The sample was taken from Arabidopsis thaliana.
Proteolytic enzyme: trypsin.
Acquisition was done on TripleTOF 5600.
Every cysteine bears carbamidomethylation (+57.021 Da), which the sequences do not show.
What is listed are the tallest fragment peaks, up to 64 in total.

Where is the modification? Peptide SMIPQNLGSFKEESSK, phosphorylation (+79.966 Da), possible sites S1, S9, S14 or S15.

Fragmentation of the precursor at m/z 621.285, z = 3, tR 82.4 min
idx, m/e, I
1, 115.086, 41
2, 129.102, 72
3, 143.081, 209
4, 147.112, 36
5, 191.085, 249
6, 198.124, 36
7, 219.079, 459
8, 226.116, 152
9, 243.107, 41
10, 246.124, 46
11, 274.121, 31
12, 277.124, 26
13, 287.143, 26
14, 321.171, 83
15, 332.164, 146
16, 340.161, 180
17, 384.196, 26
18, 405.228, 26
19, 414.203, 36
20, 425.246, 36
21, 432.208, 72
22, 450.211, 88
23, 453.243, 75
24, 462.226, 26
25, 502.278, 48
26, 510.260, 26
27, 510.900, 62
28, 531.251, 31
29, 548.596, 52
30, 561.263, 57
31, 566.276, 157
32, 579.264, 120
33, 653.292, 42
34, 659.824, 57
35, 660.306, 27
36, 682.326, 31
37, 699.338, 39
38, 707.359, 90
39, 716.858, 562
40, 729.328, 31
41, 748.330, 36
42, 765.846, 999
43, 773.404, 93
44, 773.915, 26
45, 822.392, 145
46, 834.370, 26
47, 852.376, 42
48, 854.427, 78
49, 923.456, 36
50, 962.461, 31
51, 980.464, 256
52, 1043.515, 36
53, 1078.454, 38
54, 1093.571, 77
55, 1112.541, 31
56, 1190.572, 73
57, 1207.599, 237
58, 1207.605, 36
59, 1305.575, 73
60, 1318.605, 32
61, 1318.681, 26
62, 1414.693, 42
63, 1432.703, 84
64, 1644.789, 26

Agreement with y5 at 579.264, y6 at 707.359 and y7 at 854.427 is found for S9 but not for S14. For y5 at 579.264, y6 at 707.359 and y7 at 854.427, S9 gives a match and placement on S15 gives none. The site that agrees with b2 at 219.079, b3 at 332.164 and y13(2+) at 765.846 is S9 and not S1. Modification site S9, peptide SMIPQNLGS[Phospho]FKEESSK.

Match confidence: near certain
Annotation:
- y1-18, 129.102
- y1, 147.112
- a2, 191.085
- b2, 219.079
- internal QN, 243.107
- b3, 332.164
- internal PQN, 340.161
- y4-18, 432.208
- internal IPQN, 453.243
- y8-98(2+), 462.226
- y13(3+), 510.900
- y14(3+), 548.596
- y5, 579.264
- y11(2+), 653.292
- y6, 707.359
- y13-98(2+), 716.858
- y13(2+), 765.846
- y14-98(2+), 773.404
- y14(2+), 822.392
- y7, 854.427
- y8-98, 923.456
- y9-98, 980.464
- y9, 1078.454
- y11-98, 1207.599
- y11, 1305.575
- y13-98, 1432.703